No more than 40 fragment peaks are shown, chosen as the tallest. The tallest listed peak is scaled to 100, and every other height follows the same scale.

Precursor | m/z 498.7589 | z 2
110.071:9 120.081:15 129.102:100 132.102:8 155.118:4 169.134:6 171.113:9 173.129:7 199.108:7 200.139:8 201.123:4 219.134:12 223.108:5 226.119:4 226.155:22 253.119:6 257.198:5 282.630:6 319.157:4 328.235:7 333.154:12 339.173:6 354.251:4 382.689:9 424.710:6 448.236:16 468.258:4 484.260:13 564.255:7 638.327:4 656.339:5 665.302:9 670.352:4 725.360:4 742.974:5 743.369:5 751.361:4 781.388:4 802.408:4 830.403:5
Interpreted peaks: y1 = 132.102; y2 = 219.134; y6 = 670.352; y8++ = 448.236; b2 = 199.108; b6 = 665.302; b6++ = 333.154; y2-H2O = 201.123; y7-NH3 = 781.388; a2 = 171.113; internal-PQSNH = 564.255; immonium H = 110.071
ID: TPQSNHLSL [high, 99%]
Mods: none; Intensity explained: 27%; Bonds covered: 6 of 8; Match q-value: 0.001; Observed mass: 995.503 Da; Stretches of unproven order: S4-H6

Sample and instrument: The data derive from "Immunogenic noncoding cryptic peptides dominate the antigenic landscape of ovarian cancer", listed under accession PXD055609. The sample under study is from Homo sapiens. Conditions of this sample: clinical group: metastatic ovarian cancer; extract: HLA class I immunopeptidome. Proteolytic digestion was not part of the sample preparation. Which instrument and fragmentation? Orbitrap Eclipse and HCD.